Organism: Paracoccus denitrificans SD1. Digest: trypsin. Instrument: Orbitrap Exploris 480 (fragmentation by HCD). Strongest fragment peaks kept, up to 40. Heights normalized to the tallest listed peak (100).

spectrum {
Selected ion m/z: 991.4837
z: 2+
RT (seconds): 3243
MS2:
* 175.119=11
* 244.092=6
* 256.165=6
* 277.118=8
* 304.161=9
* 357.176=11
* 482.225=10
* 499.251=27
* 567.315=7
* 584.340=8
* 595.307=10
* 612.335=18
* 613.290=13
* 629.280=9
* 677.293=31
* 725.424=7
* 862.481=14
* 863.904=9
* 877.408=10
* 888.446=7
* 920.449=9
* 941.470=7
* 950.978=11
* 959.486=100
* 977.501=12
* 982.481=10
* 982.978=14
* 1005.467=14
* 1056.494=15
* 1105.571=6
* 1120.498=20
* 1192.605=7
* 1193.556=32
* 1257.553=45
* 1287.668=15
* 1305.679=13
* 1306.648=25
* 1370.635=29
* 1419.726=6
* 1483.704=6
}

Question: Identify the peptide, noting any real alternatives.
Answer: AALNEIIHDQSLPM[+15.9949]EER
Reliability: 0.99

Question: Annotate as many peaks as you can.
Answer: 175.119 -> y1; 304.161 -> y2; 677.293 -> y5; 877.408 -> y7; 1005.467 -> y8; 1120.498 -> y9; 1257.553 -> y10; 629.280 -> y10²⁺; 1370.635 -> y11; 1483.704 -> y12; 863.904 -> y14²⁺; 920.449 -> y15²⁺; 256.165 -> b3; 499.251 -> b5; 612.335 -> b6; 725.424 -> b7; 862.481 -> b8; 977.501 -> b9; 1105.571 -> b10; 1192.605 -> b11; 1305.679 -> b12; 613.290 -> y5-CH4SO; 941.470 -> y8-CH4SO; 1056.494 -> y9-CH4SO; 1193.556 -> y10-CH4SO; 1419.726 -> y12-CH4SO; 888.446 -> y15-CH4SO²⁺; 482.225 -> b5-NH3; 595.307 -> b6-NH3; 959.486 -> b9-H2O; 1287.668 -> b12-H2O; 584.340 -> a6; 982.481 -> precursor-H2O²⁺; 982.978 -> precursor-NH3²⁺; 244.092 -> internal-NE; 357.176 -> internal-LNE

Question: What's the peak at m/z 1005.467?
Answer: Identity of m/z 1005.467: y8 - the last 8 residues (QSLPMEER), charge 1+.

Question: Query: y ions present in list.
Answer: y1, y2, y5, y7, y8, y9, y10, y11, y12, y14 and y15.

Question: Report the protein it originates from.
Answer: Small ribosomal subunit protein uS14 (rpsN, A1B040), residues 25 to 41.